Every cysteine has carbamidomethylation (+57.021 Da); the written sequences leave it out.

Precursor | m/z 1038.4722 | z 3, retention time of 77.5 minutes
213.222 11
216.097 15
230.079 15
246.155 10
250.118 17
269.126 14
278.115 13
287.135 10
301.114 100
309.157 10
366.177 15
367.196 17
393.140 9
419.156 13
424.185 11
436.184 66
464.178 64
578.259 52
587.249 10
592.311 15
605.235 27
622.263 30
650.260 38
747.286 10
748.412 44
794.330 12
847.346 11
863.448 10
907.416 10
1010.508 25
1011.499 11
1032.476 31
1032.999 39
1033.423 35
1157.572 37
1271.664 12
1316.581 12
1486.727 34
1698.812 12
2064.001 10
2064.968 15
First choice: ADNYWNTGQPGPGGPDSEIFFDRGPAYGK
How sure: 90%
Mods: none
Molecular formula: C140H193N37O45
Theoretical neutral mass: 3112.3951 Da
Intensity explained: 69%
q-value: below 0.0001
Protein match: Alanine--tRNA ligase (alaS, A0AAD3X4U3)
Residues: 156-184
Observed mass: 3112.395 Da
Assignments: 367.196 = y3 | 592.311 = y6 | 748.412 = y7 | 863.448 = y8 | 1010.508 = y9 | 1157.572 = y10 | 1486.727 = y13 | 1698.812 = y15 | 2064.001 = y20 | 301.114 = b3 | 464.178 = b4 | 650.260 = b5 | 747.286 = b6-NH3 | 847.346 = b7-H2O | 436.184 = a4 | 622.263 = a5 | 216.097 = int(NT) | 230.079 = int(DN) | 250.118 = int(NY-CO) | 269.126 = int(GPGG) | 278.115 = int(NY) | 287.135 = int(TGQ) | 309.157 = int(PGPG) | 366.177 = int(PGPGG) | 393.140 = int(DNY) | 424.185 = int(PGGPD)

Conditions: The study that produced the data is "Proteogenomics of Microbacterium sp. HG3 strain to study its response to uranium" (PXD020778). Sample origin: Microbacterium sp. Sample conditions: strain: HG3. Digested with trypsin. Note that the instrument was Q Exactive HF.